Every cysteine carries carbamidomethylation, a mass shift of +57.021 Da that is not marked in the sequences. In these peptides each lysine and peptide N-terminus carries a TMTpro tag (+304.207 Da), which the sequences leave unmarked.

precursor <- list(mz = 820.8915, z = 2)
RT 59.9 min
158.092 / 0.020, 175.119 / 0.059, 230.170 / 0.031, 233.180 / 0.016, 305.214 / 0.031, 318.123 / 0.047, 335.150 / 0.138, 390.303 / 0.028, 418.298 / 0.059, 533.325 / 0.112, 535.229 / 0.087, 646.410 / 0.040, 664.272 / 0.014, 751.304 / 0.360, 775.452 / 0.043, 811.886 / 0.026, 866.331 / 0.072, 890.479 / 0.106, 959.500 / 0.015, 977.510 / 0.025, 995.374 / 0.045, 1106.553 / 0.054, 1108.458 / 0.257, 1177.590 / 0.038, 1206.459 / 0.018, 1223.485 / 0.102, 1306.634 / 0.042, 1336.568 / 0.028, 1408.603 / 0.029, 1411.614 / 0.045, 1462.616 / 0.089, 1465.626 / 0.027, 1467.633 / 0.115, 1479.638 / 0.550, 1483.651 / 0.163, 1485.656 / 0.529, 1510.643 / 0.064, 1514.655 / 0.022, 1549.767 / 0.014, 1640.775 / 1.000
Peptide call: LDIEDSEAECR
Reliability: 99%
Calculated mass: 1639.7684 Da
Share of listed intensity explained: 62%
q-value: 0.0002
Protein: Microtubule-actin cross-linking factor 1 (Macf1, D3ZHV2)
Location: 3112-3122
Stretches of unproven order: none
Assigned peaks:
158.092 / 0.020 <y1-NH3>, 175.119 / 0.059 <y1>, 230.170 / 0.031 <?>, 233.180 / 0.016 <?>, 305.214 / 0.031 <tag ion>, 318.123 / 0.047 <y2-NH3>, 335.150 / 0.138 <y2>, 390.303 / 0.028 <a1>, 418.298 / 0.059 <b1>, 533.325 / 0.112 <b2>, 535.229 / 0.087 <y4>, 646.410 / 0.040 <b3>, 664.272 / 0.014 <y5>, 751.304 / 0.360 <y6>, 775.452 / 0.043 <b4>, 811.886 / 0.026 <parent-H2O^2>, 866.331 / 0.072 <y7>, 890.479 / 0.106 <b5>, 959.500 / 0.015 <b6-H2O>, 977.510 / 0.025 <b6>, 995.374 / 0.045 <y8>, 1106.553 / 0.054 <b7>, 1108.458 / 0.257 <y9>, 1177.590 / 0.038 <b8>, 1206.459 / 0.018 <y10-NH3>, 1223.485 / 0.102 <y10>, 1306.634 / 0.042 <b9>, 1336.568 / 0.028 <?>, 1408.603 / 0.029 <?>, 1411.614 / 0.045 <?>, 1462.616 / 0.089 <?>, 1465.626 / 0.027 <?>, 1467.633 / 0.115 <?>, 1479.638 / 0.550 <?>, 1483.651 / 0.163 <?>, 1485.656 / 0.529 <?>, 1510.643 / 0.064 <?>, 1514.655 / 0.022 <?>, 1549.767 / 0.014 <?>, 1640.775 / 1.000 <parent>

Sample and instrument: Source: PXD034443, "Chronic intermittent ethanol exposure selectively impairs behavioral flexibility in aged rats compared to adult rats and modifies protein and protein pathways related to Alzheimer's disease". This one is from Rattus norvegicus. Sample conditions: material: hippocampus; time: young adult (8 weeks old at start); tmt mix: ethanol gavage and water gavage rats; fraction: 5. Proteolysis was carried out with trypsin. What were the spectra measured on? Q Exactive HF.